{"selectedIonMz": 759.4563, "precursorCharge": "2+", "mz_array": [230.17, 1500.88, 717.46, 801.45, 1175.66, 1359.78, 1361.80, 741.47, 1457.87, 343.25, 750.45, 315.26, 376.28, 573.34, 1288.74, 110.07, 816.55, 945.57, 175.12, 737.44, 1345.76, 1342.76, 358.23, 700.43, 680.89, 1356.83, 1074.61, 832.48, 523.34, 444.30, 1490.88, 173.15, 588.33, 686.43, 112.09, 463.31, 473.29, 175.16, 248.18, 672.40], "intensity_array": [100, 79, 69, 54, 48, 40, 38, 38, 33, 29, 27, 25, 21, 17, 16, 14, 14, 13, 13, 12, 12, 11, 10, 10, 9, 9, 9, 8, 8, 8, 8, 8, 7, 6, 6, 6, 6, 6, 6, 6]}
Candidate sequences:
* [TMT6plex]-ITEIDK[TMT6plex]QGR - 99%
PTMs: a TMT 6/10/11-plex tag on the N-terminus and a TMT 6/10/11-plex tag on K6; Theoretical neutral mass: 1516.8979 Da; Precursor error: +0.1 ppm; Bonds covered: 6 of 8; From protein: Polyribonucleotide nucleotidyltransferase (pnp, Q99UJ8); Position in protein: 680-688; Taxon: Staphylococcus aureus; Measured neutral mass: 1516.898 Da
Annotation:
immonium R-NH3: 112.09
y1+: 175.12
whole tag: 230.17
a1+: 315.26
b1+: 343.25
b2+: 444.30
y6++: 473.29
b3+: 573.34
y8++: 588.33
b8++: 672.40
b4+: 686.43
y4-NH3+: 700.43
y4+: 717.46
prec-H2O++: 750.45
b5+: 801.45
y5+: 832.48
y6+: 945.57
y7+: 1074.61
y8+: 1175.66

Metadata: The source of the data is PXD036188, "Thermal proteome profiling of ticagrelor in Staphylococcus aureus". The sample was prepared from Staphylococcus aureus. The sample: tmt mix: ticagrelor doses and temperatures (2D thermal proteome profiling). The sample was digested using trypsin. Spectra from Q Exactive.